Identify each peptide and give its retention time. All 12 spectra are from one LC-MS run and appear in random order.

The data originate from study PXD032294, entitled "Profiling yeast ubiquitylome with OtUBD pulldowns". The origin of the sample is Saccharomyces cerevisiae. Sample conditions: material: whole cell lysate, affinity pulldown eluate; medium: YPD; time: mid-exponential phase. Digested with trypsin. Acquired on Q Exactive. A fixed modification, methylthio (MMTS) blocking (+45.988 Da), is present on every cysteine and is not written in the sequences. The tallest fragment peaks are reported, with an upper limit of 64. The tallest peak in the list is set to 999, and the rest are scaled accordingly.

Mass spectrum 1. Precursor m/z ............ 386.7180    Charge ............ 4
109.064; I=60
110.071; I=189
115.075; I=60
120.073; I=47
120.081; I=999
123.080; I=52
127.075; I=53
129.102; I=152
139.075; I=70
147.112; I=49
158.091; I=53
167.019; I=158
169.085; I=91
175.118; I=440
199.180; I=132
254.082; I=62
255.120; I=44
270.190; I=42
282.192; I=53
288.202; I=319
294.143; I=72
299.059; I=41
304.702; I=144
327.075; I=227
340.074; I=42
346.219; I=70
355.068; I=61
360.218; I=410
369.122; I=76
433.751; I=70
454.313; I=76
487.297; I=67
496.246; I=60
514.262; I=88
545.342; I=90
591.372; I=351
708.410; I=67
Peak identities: 175.118 [y(1) +R] | 288.202 [y(2) +L] | 270.190 [b(2) +RI] | 454.313 [b(4) +LA] | 591.372 [b(5) +H] | 360.218 [b(6)^2 +Q] | 433.751 [b(7)^2 +F] | 158.091 [y(1)-NH3] | 514.262 [y(4)-NH3] | 110.071 [imm. H] | 120.081 [imm. F]
Leading candidate: RILAHQFFNELR
Probability correct: 0.99
Other candidates: none in contention
Eluted at 97.3 min

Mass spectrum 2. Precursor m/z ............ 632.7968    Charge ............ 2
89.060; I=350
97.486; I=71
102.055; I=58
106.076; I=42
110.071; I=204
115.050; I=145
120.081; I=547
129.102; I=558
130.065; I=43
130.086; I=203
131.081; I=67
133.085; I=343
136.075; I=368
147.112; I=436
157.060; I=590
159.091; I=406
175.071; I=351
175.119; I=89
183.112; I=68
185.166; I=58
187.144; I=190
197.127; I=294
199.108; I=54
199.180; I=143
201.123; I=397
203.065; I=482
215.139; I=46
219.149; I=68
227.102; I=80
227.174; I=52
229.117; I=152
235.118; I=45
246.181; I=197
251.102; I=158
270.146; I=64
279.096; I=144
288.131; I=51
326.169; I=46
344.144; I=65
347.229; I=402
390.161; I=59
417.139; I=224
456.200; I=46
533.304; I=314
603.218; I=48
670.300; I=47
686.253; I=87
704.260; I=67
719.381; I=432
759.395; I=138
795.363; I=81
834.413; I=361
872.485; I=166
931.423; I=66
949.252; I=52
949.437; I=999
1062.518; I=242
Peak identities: 147.112 [y(1) +K] | 246.181 [y(2) +V] | 347.229 [y(3) +T] | 533.304 [y(4) +W] | 719.381 [y(5) +W] | 834.413 [y(6) +D] | 949.437 [y(7) +D] | 1062.518 [y(8) +I] | 203.065 [b(2) +SD] | 129.102 [y(1)-H2O] | 130.086 [y(1)-NH3] | 931.423 [y(7)-H2O] | 175.071 [a(2)] | 183.112 [internal TV-H2O] | 201.123 [internal TV] | 229.117 [internal DI] | 288.131 [internal WT] | 344.144 [internal DID] | 417.139 [internal DDW] | 603.218 [internal DDWW] | 159.091 [imm. W]
Leading candidate: SDIDDWWTVK
Probability correct: 0.99
Other candidates: none in contention
Eluted at 130.4 min

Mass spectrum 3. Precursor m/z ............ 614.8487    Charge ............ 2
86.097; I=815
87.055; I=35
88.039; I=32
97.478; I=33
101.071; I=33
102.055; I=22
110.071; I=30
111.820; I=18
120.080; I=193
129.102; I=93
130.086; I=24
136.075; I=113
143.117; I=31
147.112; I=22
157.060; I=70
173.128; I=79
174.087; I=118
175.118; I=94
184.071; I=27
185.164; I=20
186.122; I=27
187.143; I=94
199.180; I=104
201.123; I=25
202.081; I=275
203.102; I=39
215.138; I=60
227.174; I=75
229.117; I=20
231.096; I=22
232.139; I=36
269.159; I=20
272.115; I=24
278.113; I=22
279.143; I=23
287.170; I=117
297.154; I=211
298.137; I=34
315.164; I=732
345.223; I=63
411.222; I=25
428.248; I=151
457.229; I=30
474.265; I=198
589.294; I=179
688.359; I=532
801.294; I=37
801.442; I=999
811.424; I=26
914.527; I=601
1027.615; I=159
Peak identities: 175.118 [y(1) +R] | 232.139 [y(2) +G] | 345.223 [y(3) +L] | 474.265 [y(4) +E] | 589.294 [y(5) +D] | 688.359 [y(6) +V] | 801.442 [y(7) +I] | 914.527 [y(8) +I] | 1027.615 [y(9) +L] | 202.081 [b(2) +NS] | 315.164 [b(3) +L] | 428.248 [b(4) +I] | 184.071 [b(2)-H2O] | 297.154 [b(3)-H2O] | 298.137 [b(3)-NH3] | 411.222 [b(4)-NH3] | 87.055 [a(1)] | 174.087 [a(2)] | 287.170 [a(3)] | 173.128 [internal SL-CO] | 199.180 [internal LI-CO] | 201.123 [internal SL] | 227.174 [internal LI] | 457.229 [internal IVDE] | 86.097 [imm. L/I] | 88.039 [imm. D] | 102.055 [imm. E]
Leading candidate: NSLIIVDELGR
Probability correct: 0.99
Other candidates: none in contention
Eluted at 123.7 min

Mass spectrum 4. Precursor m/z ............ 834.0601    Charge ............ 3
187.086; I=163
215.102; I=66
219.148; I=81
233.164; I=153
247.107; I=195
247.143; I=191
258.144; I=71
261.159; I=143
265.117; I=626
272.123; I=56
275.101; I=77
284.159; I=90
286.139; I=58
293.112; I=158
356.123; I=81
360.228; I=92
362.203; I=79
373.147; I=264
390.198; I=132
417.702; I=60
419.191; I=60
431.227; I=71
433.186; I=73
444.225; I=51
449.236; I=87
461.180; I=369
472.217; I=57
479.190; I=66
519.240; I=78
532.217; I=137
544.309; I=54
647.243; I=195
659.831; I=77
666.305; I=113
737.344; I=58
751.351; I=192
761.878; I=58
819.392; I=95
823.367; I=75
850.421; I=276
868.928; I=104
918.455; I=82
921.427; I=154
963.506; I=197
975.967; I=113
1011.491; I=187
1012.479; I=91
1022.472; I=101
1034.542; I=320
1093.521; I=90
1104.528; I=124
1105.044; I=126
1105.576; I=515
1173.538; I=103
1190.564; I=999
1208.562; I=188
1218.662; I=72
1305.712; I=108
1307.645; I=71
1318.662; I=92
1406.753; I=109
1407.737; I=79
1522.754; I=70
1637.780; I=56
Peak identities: 390.198 [y(3) +NEK] | 519.240 [y(4) +E] | 666.305 [y(5) +F] | 737.344 [y(6) +A] | 417.702 [y(7)^2 +P] | 921.427 [y(8) +S] | 1022.472 [y(9) +T] | 1093.521 [y(10) +A] | 1190.564 [y(11) +P] | 1318.662 [y(12) +K] | 659.831 [y(12)^2] | 1522.754 [y(14) +GF] | 761.878 [y(14)^2] | 1637.780 [y(15) +D] | 819.392 [y(15)^2] | 868.928 [y(16)^2 +V] | 918.455 [y(17)^2 +V] | 975.967 [y(18)^2 +D] | 1011.491 [y(19)^2 +A] | 1104.528 [y(20)^2 +W] | 293.112 [b(2) +EY] | 479.190 [b(3) +W] | 258.144 [y(2)-H2O] | 187.086 [y(3)-NH3^2] | 1173.538 [y(11)-NH3] | 275.101 [b(2)-H2O] | 461.180 [b(3)-H2O] | 532.217 [b(4)-H2O] | 647.243 [b(5)-H2O] | 265.117 [a(2)] | 215.102 [internal DV] | 272.123 [internal VDG] | 286.139 [internal ADV] | 373.147 [internal WAD] | 419.191 [internal VDGF] | 472.217 [internal WADV]
Leading candidate: EYWADVVDGFKPATSPAFENEK
Probability correct: 0.99
Other candidates: none in contention
Eluted at 143.3 min

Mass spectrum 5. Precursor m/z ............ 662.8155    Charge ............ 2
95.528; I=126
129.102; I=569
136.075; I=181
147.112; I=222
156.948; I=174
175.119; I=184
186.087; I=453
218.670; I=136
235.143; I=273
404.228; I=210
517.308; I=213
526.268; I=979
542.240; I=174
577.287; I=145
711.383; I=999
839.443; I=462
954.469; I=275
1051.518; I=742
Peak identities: 175.119 [y(1) +R] | 404.228 [y(3) +QT] | 517.308 [y(4) +L] | 711.383 [y(6) +GH] | 839.443 [y(7) +Q] | 954.469 [y(8) +D] | 1051.518 [y(9) +P] | 526.268 [y(9)^2] | 186.087 [internal QG]
Leading candidate: GDTPDQGHLQTR
Probability correct: 0.99
Other candidates: none in contention
Eluted at 31.8 min

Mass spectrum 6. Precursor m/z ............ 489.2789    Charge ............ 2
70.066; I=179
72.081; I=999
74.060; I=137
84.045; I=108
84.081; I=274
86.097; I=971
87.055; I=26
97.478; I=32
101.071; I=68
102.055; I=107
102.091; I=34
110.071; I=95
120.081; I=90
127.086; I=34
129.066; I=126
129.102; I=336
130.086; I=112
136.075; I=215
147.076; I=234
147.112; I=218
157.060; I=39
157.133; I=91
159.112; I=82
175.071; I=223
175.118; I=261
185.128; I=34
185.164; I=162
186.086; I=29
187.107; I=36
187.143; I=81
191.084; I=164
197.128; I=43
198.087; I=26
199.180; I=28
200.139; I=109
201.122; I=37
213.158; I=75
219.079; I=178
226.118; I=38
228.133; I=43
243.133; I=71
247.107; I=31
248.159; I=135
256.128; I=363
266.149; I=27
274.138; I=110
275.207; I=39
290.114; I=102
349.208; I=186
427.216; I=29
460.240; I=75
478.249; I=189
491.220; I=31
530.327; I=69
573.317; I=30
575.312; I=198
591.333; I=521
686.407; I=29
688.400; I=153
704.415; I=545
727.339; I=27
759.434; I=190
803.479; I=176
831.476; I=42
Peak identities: 147.112 [y(1) +K] | 248.159 [y(2) +T] | 349.208 [y(3) +T] | 478.249 [y(4) +E] | 591.333 [y(5) +L] | 704.415 [y(6) +L] | 803.479 [y(7) +V] | 175.071 [b(2) +SS] | 274.138 [b(3) +V] | 129.102 [y(1)-H2O] | 130.086 [y(1)-NH3] | 460.240 [y(4)-H2O] | 573.317 [y(5)-H2O] | 686.407 [y(6)-H2O] | 157.060 [b(2)-H2O] | 256.128 [b(3)-H2O] | 147.076 [a(2)] | 159.112 [internal SV-CO] | 185.164 [internal VL-CO] | 187.107 [internal SV] | 213.158 [internal VL] | 243.133 [internal LE] | 72.081 [imm. V] | 74.060 [imm. T] | 84.045 [imm. E-H2O] | 84.081 [imm. K-NH3] | 86.097 [imm. L/I] | 102.055 [imm. E]
Leading candidate: SSVLLETTK
Probability correct: 0.99
Other candidates: none in contention
Eluted at 60.5 min

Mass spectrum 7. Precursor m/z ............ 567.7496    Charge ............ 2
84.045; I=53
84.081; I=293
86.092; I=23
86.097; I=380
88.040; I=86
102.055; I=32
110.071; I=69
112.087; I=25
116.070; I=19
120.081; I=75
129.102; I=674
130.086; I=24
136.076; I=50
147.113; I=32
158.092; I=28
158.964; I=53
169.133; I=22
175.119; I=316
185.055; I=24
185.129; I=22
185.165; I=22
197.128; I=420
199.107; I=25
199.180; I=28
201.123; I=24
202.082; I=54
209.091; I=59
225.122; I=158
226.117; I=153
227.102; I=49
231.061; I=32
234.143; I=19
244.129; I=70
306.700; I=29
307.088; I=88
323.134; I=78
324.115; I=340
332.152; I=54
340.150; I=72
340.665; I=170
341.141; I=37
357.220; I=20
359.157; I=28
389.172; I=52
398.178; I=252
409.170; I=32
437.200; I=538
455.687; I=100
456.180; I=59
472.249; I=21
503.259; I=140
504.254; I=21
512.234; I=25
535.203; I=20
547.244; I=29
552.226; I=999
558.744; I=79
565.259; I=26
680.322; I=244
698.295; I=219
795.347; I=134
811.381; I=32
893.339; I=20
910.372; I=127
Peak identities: 175.119 [y(1) +R] | 324.115 [y(2) +C] | 437.200 [y(3) +I] | 552.226 [y(4) +D] | 680.322 [y(5) +K] | 340.665 [y(5)^2] | 795.347 [y(6) +D] | 398.178 [y(6)^2] | 910.372 [y(7) +D] | 455.687 [y(7)^2] | 512.234 [y(8)^2 +L] | 225.122 [b(2) +(-17.03)-QL] | 340.150 [b(3) +D] | 698.295 [b(6) +DKD] | 811.381 [b(7) +I] | 158.092 [y(1)-NH3] | 307.088 [y(2)-NH3] | 535.203 [y(4)-NH3] | 332.152 [y(5)-NH3^2] | 389.172 [y(6)-H2O^2] | 893.339 [y(7)-NH3] | 565.259 [b(5)-H2O] | 341.141 [b(6)-NH3^2] | 84.045 [a(1)] | 197.128 [a(2)] | 558.744 [p-H2O^2] | 231.061 [internal DD] | 244.129 [internal DK] | 359.157 [internal DDK] | 84.081 [imm. K-NH3] | 86.097 [imm. L/I] | 88.040 [imm. D] | 112.087 [imm. R-NH3]
Leading candidate: (-17.03)-QLDDKDICR
Probability correct: 0.99
Other candidates: none in contention
Eluted at 96.7 min

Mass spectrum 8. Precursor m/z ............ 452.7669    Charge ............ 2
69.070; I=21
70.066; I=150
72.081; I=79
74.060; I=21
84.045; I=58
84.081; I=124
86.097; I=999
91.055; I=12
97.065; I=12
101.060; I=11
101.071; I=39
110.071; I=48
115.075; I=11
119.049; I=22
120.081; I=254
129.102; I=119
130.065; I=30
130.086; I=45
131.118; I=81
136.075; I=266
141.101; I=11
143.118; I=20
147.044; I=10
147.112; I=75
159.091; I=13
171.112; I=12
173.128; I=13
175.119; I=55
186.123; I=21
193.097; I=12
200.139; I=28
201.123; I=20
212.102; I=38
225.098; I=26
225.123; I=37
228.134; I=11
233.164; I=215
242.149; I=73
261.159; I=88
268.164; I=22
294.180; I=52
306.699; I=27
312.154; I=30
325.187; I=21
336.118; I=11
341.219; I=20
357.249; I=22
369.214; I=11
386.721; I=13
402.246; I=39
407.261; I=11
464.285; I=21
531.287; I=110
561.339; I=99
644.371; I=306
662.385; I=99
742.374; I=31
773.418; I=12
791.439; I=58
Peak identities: 175.119 [y(1) +R] | 402.246 [y(3) +QV] | 531.287 [y(4) +E] | 644.371 [y(5) +L] | 791.439 [y(6) +F] | 261.159 [b(2) +LF] | 233.164 [a(2)] | 200.139 [internal QV-CO] | 228.134 [internal QV] | 72.081 [imm. V] | 84.045 [imm. E-H2O] | 86.097 [imm. L/I] | 101.071 [imm. Q] | 120.081 [imm. F]
Leading candidate: LFLEQVR
Probability correct: 0.90
Other candidates: none in contention
Probably mixed in: LQTPGLFK (2+), giving 147.112 [y(1)] | 242.149 [b(2)] | 294.180 [y(2)] | 407.261 [y(3)] | 464.285 [y(4)] | 561.339 [y(5)] | 662.385 [y(6)]
Eluted at 92.4 min

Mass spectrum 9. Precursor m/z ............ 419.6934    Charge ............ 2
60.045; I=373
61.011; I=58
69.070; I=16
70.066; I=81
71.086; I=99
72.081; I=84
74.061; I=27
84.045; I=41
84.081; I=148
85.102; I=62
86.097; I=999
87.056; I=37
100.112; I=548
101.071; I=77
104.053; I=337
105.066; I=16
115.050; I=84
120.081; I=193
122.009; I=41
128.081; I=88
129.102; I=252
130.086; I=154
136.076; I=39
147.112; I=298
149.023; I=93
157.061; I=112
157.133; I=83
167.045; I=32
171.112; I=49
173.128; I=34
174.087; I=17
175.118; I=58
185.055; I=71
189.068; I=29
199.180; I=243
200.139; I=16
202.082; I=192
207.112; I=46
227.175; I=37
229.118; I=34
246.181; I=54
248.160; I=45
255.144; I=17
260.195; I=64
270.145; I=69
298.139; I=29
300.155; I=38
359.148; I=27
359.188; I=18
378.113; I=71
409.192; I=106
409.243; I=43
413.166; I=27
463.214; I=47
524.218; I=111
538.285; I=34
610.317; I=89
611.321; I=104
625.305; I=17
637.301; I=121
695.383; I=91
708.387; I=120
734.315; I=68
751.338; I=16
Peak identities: 147.112 [y(1) +K] | 260.195 [y(2) +I] | 409.192 [y(3) +C] | 524.218 [y(4) +D] | 637.301 [y(5) +L] | 751.338 [y(6) +N] | 202.082 [b(2) +SN] | 129.102 [y(1)-H2O] | 130.086 [y(1)-NH3] | 734.315 [y(6)-NH3] | 185.055 [b(2)-NH3] | 298.139 [b(3)-NH3] | 413.166 [b(4)-NH3] | 60.045 [a(1)] | 174.087 [a(2)] | 378.113 [internal LDC] | 84.081 [imm. K-NH3] | 86.097 [imm. L/I] | 87.056 [imm. N]
Leading candidate: SNLDCIK
Probability correct: 0.99
Other candidates: none in contention
Eluted at 72.7 min

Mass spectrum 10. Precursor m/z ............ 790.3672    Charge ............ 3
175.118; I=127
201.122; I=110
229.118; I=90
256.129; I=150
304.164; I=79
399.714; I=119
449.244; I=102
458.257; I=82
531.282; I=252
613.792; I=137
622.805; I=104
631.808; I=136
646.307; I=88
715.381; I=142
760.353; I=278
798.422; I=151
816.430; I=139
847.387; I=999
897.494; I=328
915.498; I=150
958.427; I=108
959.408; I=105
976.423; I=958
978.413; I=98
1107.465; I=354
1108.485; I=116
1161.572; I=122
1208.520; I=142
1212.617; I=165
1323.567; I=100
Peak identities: 175.118 [y(1) +R] | 304.164 [y(2) +E] | 531.282 [y(4) +NL] | 646.307 [y(5) +D] | 760.353 [y(6) +N] | 847.387 [y(7) +S] | 976.423 [y(8) +E] | 1107.465 [y(9) +M] | 1208.520 [y(10) +T] | 1323.567 [y(11) +D] | 229.118 [b(2) +EV] | 715.381 [b(6)] | 816.430 [b(7) +T] | 915.498 [b(8) +V] | 458.257 [b(8)^2] | 1161.572 [b(10) +MD] | 631.808 [b(11)^2 +T] | 958.427 [y(8)-H2O] | 959.408 [y(8)-NH3] | 798.422 [b(7)-H2O] | 399.714 [b(7)-H2O^2] | 897.494 [b(8)-H2O] | 449.244 [b(8)-H2O^2] | 622.805 [b(11)-H2O^2] | 201.122 [a(2)]
Leading candidate: EVLHHVTVMDTMESNDNLER
Probability correct: 0.99
Other candidates: none in contention
Eluted at 91.4 min

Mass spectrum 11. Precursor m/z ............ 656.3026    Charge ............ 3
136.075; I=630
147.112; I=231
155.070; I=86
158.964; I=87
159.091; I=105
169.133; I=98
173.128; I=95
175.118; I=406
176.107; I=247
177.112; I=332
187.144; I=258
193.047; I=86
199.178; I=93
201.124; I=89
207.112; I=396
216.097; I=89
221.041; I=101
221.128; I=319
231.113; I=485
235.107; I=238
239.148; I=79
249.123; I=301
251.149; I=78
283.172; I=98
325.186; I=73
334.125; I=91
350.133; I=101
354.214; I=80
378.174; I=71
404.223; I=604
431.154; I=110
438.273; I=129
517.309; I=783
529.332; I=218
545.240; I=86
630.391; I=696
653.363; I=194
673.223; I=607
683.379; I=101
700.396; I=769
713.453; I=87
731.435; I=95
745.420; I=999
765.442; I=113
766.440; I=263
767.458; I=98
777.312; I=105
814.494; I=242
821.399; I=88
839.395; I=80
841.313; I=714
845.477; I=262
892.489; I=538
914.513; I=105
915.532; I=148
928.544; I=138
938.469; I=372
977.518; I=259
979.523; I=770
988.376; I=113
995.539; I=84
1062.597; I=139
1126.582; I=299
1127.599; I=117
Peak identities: 175.118 [y(1) +R] | 404.223 [y(3) +TQ] | 517.309 [y(4) +L] | 630.391 [y(5) +I] | 745.420 [y(6) +D] | 892.489 [y(7) +F] | 979.523 [y(8) +S] | 1126.582 [y(9) +F] | 673.223 [b(6)] | 841.313 [b(8) +PA] | 988.376 [b(9) +F] | 777.312 [b(8)-CH4SO] | 207.112 [internal FS-CO] | 235.107 [internal FS] | 350.133 [internal SFD]
Leading candidate: GHSEM(+15.99)DPAFSFDILTQR
Probability correct: 0.99
Other candidates: none in contention
Eluted at 134.8 min

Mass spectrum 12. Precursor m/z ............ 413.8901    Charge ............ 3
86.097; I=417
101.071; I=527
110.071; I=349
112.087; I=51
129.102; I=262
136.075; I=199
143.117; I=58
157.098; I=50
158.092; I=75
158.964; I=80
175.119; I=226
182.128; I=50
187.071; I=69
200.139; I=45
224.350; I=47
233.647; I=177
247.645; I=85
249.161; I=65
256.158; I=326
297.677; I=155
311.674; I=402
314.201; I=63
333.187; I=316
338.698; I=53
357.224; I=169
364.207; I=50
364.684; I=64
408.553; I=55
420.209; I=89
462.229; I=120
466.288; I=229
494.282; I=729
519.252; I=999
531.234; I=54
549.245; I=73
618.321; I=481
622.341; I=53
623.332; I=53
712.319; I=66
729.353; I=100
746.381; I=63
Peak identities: 175.119 [y(1) +R] | 333.187 [y(3) +AS] | 462.229 [y(4) +E] | 519.252 [y(5) +G] | 618.321 [y(6) +V] | 746.381 [y(7) +Q] | 357.224 [b(3) +RLS] | 494.282 [b(4) +H] | 247.645 [b(4)^2] | 622.341 [b(5) +Q] | 311.674 [b(5)^2] | 158.092 [y(1)-NH3] | 729.353 [y(7)-NH3] | 364.684 [y(7)-H2O^2] | 466.288 [a(4)] | 129.102 [internal VG-CO] | 157.098 [internal VG] | 187.071 [internal GE] | 86.097 [imm. L/I] | 101.071 [imm. Q] | 110.071 [imm. H] | 112.087 [imm. R-NH3]
Leading candidate: RLSHQVGEASR
Probability correct: 0.99
Other candidates: none in contention
Eluted at 22.0 min